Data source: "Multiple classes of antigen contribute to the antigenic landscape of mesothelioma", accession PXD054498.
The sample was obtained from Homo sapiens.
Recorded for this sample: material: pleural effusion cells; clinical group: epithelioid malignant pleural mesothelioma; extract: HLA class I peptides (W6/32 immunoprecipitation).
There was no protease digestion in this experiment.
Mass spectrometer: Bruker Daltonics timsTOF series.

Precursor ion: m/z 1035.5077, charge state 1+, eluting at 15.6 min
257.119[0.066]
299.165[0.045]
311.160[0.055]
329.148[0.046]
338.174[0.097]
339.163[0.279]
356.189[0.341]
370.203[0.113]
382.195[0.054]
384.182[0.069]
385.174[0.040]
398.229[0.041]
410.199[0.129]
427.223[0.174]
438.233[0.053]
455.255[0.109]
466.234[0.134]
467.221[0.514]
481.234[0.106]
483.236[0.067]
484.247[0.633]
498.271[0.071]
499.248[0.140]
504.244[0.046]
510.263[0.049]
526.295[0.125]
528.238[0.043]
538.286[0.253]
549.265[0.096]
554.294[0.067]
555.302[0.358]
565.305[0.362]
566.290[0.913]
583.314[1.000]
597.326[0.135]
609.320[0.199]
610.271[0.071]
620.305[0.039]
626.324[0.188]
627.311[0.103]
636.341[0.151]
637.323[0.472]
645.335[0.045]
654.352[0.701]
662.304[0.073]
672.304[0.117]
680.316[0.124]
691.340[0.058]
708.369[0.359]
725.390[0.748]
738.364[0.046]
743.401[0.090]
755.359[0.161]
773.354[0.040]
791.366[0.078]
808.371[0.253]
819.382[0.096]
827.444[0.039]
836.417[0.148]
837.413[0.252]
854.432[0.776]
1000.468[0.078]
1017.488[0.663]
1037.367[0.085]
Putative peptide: QVQQVAAEY
ID confidence: 99%
Competing matches: nothing close
Chemical formula: C45H70N12O16 | Theoretical neutral mass: 1034.5033 Da | Precursor error: -2.8 ppm | Matched intensity: 70% | Protein: Probable ATP-dependent RNA helicase DDX5 (DDX5, P17844) | Protein positions: 182-190 | Taxon: Homo sapiens | Measured neutral mass: 1034.500 Da | Stretches of unproven order: Q1-V2
Identified fragments: 680.316 y6; 808.371 y7; 356.189 b3; 484.247 b4; 583.314 b5; 654.352 b6; 725.390 b7; 854.432 b8; 662.304 y6-H2O; 466.234 b4-H2O; 467.221 b4-NH3; 565.305 b5-H2O; 566.290 b5-NH3; 636.341 b6-H2O; 637.323 b6-NH3; 708.369 b7-NH3; 836.417 b8-H2O; 837.413 b8-NH3; 1017.488 p-H2O; 257.119 int(QQ); 299.165 int(QVA); 370.203 int(QVAA); 427.223 int(QQVA); 455.255 int(VQQV)